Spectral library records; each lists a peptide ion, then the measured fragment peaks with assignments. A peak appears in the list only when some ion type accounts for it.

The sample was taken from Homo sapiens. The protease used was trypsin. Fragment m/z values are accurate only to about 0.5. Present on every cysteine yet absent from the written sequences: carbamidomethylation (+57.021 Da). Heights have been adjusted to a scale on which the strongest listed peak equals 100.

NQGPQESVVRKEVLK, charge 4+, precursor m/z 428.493
147.1 76 y(1)
243.1 72 b(2)
260.2 34 y(2)
300.2 69 b(3)
371.3 34 b(7)²⁺
397.1 33 b(4)
436.3 81 y(7)²⁺
485.8 52 y(8)²⁺
529.4 100 y(9)²⁺
593.8 79 y(10)²⁺
Probability correct: 99%